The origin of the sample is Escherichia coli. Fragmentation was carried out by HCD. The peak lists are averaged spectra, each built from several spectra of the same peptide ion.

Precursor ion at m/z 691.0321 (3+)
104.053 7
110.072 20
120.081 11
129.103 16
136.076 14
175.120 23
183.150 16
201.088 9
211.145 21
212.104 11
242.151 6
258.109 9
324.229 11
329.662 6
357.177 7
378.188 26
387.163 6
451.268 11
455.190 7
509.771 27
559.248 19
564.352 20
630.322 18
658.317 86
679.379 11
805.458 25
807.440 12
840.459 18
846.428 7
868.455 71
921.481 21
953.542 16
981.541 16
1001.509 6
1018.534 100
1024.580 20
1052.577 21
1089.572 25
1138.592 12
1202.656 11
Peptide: RDDTAVPLLAPN(+0.98)QDIYLR
Reliability: 0.99
Modifications: deamidation on N12
Share of listed intensity explained: 60%
Cleavages seen: 12 of 17
Protein: Protein HemX (hemX, P09127)
Location: 263-280
Order not fixed by the main ion series: R1-D3, T4-A5, P11-N12, Y16-L17
Peaks accounted for:
104.053 7 none
110.072 20 none
120.081 11 none
129.103 16 none
136.076 14 imm Y
175.120 23 y1
183.150 16 internal PL-CO
201.088 9 none
211.145 21 internal PL
212.104 11 none
242.151 6 none
258.109 9 none
324.229 11 internal PLL
329.662 6 b6++
357.177 7 internal QDI
378.188 26 b7++
387.163 6 b3
451.268 11 y3
455.190 7 none
509.771 27 none
559.248 19 b5
564.352 20 y4
630.322 18 a6
658.317 86 b6
679.379 11 y5
805.458 25 none
807.440 12 y6
840.459 18 a8
846.428 7 none
868.455 71 b8
921.481 21 none
953.542 16 a9
981.541 16 b9
1001.509 6 y8-H2O
1018.534 100 none
1024.580 20 a10
1052.577 21 b10
1089.572 25 none
1138.592 12 none
1202.656 11 none